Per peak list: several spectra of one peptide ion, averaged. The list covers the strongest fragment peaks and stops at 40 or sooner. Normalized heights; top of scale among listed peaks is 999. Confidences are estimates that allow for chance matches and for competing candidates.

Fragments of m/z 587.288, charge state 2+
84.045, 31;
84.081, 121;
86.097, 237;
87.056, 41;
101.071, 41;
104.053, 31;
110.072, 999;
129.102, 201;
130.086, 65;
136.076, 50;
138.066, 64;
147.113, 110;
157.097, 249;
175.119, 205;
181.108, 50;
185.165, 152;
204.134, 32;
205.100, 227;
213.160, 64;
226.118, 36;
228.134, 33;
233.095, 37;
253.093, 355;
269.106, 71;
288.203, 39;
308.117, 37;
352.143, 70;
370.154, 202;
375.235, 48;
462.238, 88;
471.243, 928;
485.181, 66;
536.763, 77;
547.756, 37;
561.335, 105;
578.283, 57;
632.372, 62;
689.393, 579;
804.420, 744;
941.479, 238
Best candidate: TMHDGASVSLR
Estimated probability: 0.99
Modifications: none
Molecular formula: C47H80N16O17S
Calculated mass: 1172.5608 Da
Protein's organism: Escherichia coli
Stretches of unproven order: S7-V8
Fragment assignments:
86.097,imm. L/I
104.053,imm. M
110.072,imm. H
175.119,y1
205.100,a2
233.095,b2
253.093,int HD
269.106,int MH
288.203,y2
352.143,b3-H2O
370.154,b3
375.235,y3
462.238,y9-H2O++
471.243,y9++
485.181,b4
536.763,y10++
561.335,y5
578.283,precursor-H2O++
632.372,y6
689.393,y7
804.420,y8
941.479,y9

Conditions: Species sampled: Escherichia coli. Fragmentation used: HCD.